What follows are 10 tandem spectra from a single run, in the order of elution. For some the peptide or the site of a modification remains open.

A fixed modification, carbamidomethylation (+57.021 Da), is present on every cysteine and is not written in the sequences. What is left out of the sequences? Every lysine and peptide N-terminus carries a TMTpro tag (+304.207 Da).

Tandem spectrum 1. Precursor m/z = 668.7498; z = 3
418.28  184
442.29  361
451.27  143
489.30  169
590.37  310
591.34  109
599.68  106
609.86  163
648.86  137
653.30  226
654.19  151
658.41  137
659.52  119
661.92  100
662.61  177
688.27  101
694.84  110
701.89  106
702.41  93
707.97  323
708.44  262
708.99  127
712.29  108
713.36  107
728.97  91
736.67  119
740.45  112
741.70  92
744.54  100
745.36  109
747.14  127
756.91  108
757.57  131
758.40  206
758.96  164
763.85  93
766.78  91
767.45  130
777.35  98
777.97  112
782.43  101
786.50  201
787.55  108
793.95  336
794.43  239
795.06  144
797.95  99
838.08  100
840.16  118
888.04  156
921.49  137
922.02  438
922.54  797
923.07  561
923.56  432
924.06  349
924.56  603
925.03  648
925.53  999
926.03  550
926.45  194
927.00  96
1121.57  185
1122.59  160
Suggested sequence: IATPVGYDKK (firm)
PTMs: only the fixed ones
Theoretical neutral mass: 2003.2237 Da
Fragment assignments:
- 451.27: y1
- 442.29: y2^2
- 609.86: y5^2
- 707.97: y7^2
- 758.40: y8^2
- 793.95: y9^2
- 418.28: b1
- 489.30: b2
- 590.37: b3
- 786.50: b5
- 1121.57: b8
- 591.34: b3 iso1
- 787.55: b5 iso1
- 1122.59: b8 iso1

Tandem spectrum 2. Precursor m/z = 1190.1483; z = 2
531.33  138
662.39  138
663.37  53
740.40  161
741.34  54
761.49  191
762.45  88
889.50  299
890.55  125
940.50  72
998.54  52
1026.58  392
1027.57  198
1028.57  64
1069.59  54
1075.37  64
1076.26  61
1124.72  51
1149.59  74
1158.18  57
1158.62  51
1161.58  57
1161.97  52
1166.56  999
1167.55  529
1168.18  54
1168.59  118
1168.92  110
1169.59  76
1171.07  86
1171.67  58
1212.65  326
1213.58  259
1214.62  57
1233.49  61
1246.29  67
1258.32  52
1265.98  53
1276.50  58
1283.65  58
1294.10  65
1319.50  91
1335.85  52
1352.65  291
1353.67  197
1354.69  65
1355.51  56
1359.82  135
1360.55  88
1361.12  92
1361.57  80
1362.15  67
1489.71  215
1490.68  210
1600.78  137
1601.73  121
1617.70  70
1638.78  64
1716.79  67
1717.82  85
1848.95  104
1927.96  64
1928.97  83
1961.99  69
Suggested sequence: LIMVQHWPETVCEK via the M+1 peak (firm)
PTMs: only the fixed ones
Theoretical neutral mass: 2377.2783 Da
Protein match: Ribonuclease T2 (RNASET2, F7ASF6)
Fragment assignments:
- 740.40: y3
- 940.50: y5
- 1069.59: y6
- 1166.56: y7
- 1352.65: y8
- 1489.71: y9
- 1617.70: y10
- 1716.79: y11
- 531.33: b2
- 662.39: b3
- 761.49: b4
- 889.50: b5
- 1026.58: b6
- 1212.65: b7
- 1638.78: b11
- 1927.96: b13
- 1149.59: y7-NH3
- 1600.78: y10-NH3
- 998.54: a6
- 663.37: b3 iso1
- 741.34: y3 iso1
- 762.45: b4 iso1
- 890.55: b5 iso1
- 1027.57: b6 iso1
- 1167.55: y7 iso1
- 1213.58: b7 iso1
- 1353.67: y8 iso1
- 1490.68: y9 iso1
- 1601.73: y10-NH3 iso1
- 1717.82: y11 iso1
- 1928.97: b13 iso1

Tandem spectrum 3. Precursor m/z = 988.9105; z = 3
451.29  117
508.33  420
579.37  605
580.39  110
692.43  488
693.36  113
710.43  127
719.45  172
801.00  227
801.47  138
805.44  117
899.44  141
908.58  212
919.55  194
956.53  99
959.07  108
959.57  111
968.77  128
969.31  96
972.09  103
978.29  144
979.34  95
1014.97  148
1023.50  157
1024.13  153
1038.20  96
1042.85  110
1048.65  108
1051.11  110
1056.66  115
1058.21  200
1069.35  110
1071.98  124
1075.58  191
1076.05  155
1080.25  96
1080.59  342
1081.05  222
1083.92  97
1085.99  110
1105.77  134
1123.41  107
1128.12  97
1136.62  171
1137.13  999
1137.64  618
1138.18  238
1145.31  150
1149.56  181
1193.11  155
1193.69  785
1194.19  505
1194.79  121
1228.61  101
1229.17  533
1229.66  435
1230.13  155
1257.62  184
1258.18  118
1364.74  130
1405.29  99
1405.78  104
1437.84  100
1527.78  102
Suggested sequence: KVVSQSSIYSQTENLIAGK (firm)
PTMs: only the fixed ones
Theoretical neutral mass: 2963.7113 Da
Fragment assignments:
- 451.29: y1
- 508.33: y2
- 579.37: y3
- 692.43: y4
- 805.44: y5
- 919.55: y6
- 1048.65: y7
- 1149.56: y8
- 1364.74: y10
- 1527.78: y11
- 972.09: y15^2
- 1437.84: b8
- 719.45: b8^2
- 801.00: b9^2
- 959.07: b12^2
- 1023.50: b13^2
- 1080.59: b14^2
- 1137.13: b15^2
- 1193.69: b16^2
- 1229.17: b17^2
- 1257.62: b18^2
- 1128.12: b15-H2O^2
- 580.39: y3 iso1
- 693.36: y4 iso1

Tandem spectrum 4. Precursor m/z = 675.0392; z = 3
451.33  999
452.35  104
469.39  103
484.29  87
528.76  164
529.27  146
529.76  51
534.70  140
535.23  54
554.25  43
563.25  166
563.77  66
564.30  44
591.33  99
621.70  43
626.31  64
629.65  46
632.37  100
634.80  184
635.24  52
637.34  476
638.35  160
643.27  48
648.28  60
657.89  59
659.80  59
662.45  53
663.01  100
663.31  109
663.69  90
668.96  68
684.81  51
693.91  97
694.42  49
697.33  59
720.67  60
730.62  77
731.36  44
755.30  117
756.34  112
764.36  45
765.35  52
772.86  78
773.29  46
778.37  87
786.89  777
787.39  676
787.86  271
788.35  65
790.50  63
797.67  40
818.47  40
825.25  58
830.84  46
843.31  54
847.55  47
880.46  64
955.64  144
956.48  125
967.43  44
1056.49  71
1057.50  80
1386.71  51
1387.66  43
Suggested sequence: SSYLSLTSDQWK (firm)
PTMs: only the fixed ones
Theoretical neutral mass: 2022.0919 Da
Fragment assignments:
- 451.33: y1
- 637.34: y2
- 765.35: y3
- 880.46: y4
- 967.43: y5
- 484.29: y5^2
- 534.70: y6^2
- 591.33: y7^2
- 634.80: y8^2
- 772.86: y10^2
- 755.30: b4
- 955.64: b6
- 1056.49: b7
- 528.76: b7^2
- 1386.71: b10
- 693.91: b10^2
- 786.89: b11^2
- 469.39: b6-H2O^2
- 563.25: b8-H2O^2
- 778.37: b11-H2O^2 or b11-NH3^2
- 452.35: y1 iso1
- 638.35: y2 iso1
- 1387.66: b10 iso1

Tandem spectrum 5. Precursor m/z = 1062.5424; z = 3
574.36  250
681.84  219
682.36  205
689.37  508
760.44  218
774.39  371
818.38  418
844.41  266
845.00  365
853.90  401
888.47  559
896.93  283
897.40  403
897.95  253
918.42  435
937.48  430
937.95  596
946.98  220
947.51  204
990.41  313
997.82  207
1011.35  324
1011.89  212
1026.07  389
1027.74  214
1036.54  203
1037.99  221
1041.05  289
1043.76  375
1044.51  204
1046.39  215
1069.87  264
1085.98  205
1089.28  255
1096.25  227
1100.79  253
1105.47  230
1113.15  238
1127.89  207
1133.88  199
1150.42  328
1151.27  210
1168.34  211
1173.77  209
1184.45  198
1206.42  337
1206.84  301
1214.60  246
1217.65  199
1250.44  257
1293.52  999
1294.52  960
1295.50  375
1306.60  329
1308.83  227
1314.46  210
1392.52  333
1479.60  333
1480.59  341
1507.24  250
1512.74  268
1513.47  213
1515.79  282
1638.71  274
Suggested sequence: LRDGLVGAQFWSASVSCQTQDQTAVR via the M+1 peak (tentative); else LRDGLVGAQ[+0.9840]FWSASVSCQTQDQTAVR (speculative); else LR[+0.9840]DGLVGAQFWSASVSCQTQDQTAVR (speculative)
Fragment assignments (best match):
- 918.42: y8
- 1046.39: y9
- 1206.42: y10
- 1293.52: y11
- 1392.52: y12
- 1479.60: y13
- 1085.98: y19^2
- 1214.60: b9
- 681.84: b10^2
- 774.39: b11^2
- 818.38: b12^2
- 853.90: b13^2
- 897.40: b14^2
- 946.98: b15^2
- 990.41: b16^2
- 1069.87: b17^2
- 1133.88: b18^2
- 1184.45: b19^2
- 1041.05: y18-H2O^2
- 844.41: b13-H2O^2
- 937.48: b15-H2O^2
- 574.36: b2 or y5
- 689.37: b3 or y6
- 1306.60: y24^2 or b21^2
- 1294.52: y11 iso1
- 1480.59: y13 iso1

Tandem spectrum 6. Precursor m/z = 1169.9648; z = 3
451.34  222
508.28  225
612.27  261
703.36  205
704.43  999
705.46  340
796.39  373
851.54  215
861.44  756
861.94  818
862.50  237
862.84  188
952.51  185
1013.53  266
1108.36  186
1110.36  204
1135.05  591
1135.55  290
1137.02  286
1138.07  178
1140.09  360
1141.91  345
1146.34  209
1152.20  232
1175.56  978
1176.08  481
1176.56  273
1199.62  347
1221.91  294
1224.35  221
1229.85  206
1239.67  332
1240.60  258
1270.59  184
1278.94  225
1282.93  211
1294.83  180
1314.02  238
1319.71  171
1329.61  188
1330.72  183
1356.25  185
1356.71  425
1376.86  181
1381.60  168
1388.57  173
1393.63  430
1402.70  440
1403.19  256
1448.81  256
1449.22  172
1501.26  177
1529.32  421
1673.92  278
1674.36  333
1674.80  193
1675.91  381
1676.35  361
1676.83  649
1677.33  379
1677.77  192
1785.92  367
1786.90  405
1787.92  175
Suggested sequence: FCPSPPALKDGFVQ[+0.9840]DEGTTFPVGK (tentative)
Fragment assignments:
- 451.34: y1
- 508.28: y2
- 704.43: y4
- 851.54: y5
- 952.51: y6
- 1239.67: y9
- 1224.35: y17^2
- 1356.71: y20^2
- 1448.81: y22^2
- 612.27: b2
- 796.39: b4
- 861.94: b10^2
- 1135.05: b15^2
- 1199.62: b16^2
- 1278.94: b18^2
- 1329.61: b19^2
- 1402.70: b20^2
- 1501.26: b22^2
- 1013.53: b13^2 or y23-H2O^3
- 705.46: y4 iso1
- 1240.60: y9 iso1

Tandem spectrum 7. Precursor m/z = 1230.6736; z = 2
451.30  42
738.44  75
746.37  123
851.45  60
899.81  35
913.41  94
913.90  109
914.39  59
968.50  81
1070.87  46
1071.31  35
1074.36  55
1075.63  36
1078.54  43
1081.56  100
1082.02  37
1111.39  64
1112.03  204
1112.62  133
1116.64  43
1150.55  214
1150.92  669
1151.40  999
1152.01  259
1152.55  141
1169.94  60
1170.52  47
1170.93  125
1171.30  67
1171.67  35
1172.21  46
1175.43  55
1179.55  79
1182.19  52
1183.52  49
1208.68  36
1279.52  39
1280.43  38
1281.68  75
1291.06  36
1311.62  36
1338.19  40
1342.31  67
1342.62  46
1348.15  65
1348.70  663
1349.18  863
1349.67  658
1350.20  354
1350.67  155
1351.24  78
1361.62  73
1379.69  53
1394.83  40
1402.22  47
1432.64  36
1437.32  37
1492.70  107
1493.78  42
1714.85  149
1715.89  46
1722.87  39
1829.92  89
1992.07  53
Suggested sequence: NVLDCCISLLTESSLK (good)
PTMs: only the fixed ones
Theoretical neutral mass: 2459.3261 Da
Fragment assignments:
- 451.30: y1
- 738.44: y4
- 968.50: y6
- 1081.56: y7
- 1281.68: y9
- 1394.83: y10
- 1714.85: y12
- 1829.92: y13
- 746.37: b4
- 1179.55: b7
- 1379.69: b9
- 1492.70: b10
- 1722.87: b12
- 1361.62: b9-H2O
- 1992.07: b15-H2O
- 1493.78: b10 iso1
- 1715.89: y12 iso1

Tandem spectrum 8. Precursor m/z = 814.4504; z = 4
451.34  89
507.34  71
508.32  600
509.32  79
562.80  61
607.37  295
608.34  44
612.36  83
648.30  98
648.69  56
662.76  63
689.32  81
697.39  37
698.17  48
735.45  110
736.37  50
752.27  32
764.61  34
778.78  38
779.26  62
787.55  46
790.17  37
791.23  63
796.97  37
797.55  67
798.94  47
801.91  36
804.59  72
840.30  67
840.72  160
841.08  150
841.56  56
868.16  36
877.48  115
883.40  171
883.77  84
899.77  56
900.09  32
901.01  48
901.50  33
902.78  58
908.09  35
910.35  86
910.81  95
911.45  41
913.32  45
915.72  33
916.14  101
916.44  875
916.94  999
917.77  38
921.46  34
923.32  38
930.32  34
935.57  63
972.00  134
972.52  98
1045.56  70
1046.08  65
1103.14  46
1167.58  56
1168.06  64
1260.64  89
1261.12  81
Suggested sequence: ITFPVDFVTADKFDEN[+0.9840]AQVGK (fair); else ITFPVDFVTADKFDENAQ[+0.9840]VGK (speculative)
Fragment assignments (best match):
- 451.34: y1
- 508.32: y2
- 607.37: y3
- 735.45: y4
- 612.36: b8^2
- 972.00: b12^2
- 1045.56: b13^2
- 1103.14: b14^2
- 1167.58: b15^2
- 1260.64: b17^2
- 648.30: b3-H2O
- 689.32: b10-H2O^2
- 509.32: y2 iso1
- 608.34: y3 iso1
- 736.37: y4 iso1

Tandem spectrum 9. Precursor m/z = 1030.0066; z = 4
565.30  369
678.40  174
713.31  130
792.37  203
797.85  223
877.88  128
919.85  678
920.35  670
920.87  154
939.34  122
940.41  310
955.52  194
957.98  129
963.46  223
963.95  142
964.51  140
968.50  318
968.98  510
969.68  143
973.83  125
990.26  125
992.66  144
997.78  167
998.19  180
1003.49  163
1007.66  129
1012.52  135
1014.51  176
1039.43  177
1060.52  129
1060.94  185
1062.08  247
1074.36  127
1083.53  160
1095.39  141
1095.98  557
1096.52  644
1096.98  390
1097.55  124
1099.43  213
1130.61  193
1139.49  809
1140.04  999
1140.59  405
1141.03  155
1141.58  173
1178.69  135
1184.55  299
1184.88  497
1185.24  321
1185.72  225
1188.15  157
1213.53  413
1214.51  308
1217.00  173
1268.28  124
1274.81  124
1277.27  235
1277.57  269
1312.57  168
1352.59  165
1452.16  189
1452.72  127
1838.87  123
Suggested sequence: KFWQDPALCCYLSPGDEQVNCFNINYLR via the M+1 peak (fair)
Fragment assignments:
- 565.30: y4
- 678.40: y5
- 792.37: y6
- 939.34: y7
- 1099.43: y8
- 1213.53: y9
- 1312.57: y10
- 1838.87: y15
- 919.85: y15^2
- 963.46: y16^2
- 797.85: b8^2
- 877.88: b9^2
- 957.98: b10^2
- 1039.43: b11^2
- 1096.52: b12^2
- 1140.04: b13^2
- 1188.15: b14^2
- 1217.00: b15^2
- 1452.16: b19^2
- 1214.51: y9 iso1

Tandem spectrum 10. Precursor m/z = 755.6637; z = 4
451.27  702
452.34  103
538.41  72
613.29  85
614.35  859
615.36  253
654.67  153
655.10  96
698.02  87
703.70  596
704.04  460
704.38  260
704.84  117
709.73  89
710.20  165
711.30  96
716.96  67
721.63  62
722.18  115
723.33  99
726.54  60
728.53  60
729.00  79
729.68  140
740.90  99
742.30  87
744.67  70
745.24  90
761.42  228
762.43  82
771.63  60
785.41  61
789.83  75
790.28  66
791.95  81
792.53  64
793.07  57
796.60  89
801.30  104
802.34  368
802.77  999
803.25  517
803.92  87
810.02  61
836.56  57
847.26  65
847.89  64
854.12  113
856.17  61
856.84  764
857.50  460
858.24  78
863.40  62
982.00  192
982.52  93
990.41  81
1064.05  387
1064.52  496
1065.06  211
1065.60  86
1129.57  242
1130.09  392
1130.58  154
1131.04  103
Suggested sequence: AVATVGPISVAIDAGHESFMFYK via the M+1 peak (fair)
Fragment assignments:
- 451.27: y1
- 614.35: y2
- 761.42: y3
- 803.25: b6
- 990.41: b18^2
- 1064.52: b19^2
- 1130.09: b20^2
- 728.53: b5-H2O
- 740.90: b13-H2O^2
- 452.34: y1 iso1
- 615.36: y2 iso1
- 762.43: y3 iso1

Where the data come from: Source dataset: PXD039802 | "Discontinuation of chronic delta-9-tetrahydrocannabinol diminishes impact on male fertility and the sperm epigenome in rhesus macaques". Derived from Macaca mulatta. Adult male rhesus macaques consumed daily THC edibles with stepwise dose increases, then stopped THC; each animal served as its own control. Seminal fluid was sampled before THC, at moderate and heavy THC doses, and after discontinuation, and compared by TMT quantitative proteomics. The sample: run type: fraction series; material: seminal fluid; mixed conditions: pre-THC, moderate THC, heavy THC and post-discontinuation samples plus pooled reference. Proteins were cut into peptides with trypsin. Acquired on Orbitrap Fusion. Fragment m/z values are accurate only to about 0.5.